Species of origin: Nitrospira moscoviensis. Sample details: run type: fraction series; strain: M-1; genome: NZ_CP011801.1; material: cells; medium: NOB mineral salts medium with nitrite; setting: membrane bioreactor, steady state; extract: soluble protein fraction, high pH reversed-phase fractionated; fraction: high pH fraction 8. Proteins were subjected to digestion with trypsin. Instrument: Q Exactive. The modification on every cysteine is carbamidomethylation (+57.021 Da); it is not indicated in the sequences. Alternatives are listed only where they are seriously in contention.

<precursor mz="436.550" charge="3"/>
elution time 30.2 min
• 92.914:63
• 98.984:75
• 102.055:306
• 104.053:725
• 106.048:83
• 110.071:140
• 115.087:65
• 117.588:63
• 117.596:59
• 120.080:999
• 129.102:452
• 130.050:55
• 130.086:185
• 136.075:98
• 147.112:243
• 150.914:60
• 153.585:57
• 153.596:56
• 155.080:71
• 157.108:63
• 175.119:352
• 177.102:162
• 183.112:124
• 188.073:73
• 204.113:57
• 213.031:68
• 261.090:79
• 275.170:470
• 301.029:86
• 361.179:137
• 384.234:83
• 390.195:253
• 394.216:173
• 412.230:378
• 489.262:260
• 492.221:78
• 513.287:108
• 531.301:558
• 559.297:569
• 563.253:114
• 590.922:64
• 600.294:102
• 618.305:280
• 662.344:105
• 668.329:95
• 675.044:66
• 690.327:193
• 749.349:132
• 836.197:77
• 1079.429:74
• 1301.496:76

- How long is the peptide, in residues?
  Residues: 12.

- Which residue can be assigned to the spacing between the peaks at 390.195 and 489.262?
  It works out to 99.067, which fits valine (V) (residue mass 99.068).

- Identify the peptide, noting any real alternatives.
  RPASFMEVDGAK, probability 99%

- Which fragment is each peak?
  Imm-F 120.080, Imm-M 104.053, b5 559.297, a5 531.301, y3 275.170, y1-H2O 129.102, b4 412.230, Imm-E 102.055, y6 618.305, y5 489.262, y4 390.195, y1 147.112, b6 690.327, y1-NH3 130.086, b4-H2O 394.216, y7 749.349, a6 662.344, y6-H2O 600.294, a4 384.234, internal ME 261.090, y9^2+ 492.221

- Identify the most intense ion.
  m/z 120.080 is assigned as Imm-F, that is, the immonium ion of phenylalanine.

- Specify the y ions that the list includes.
  y1, y3, y4, y5, y6, y7 and y9.

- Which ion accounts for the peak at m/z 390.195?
  m/z 390.195 corresponds to y4, i.e. the last 4 residues (DGAK), charge 1+.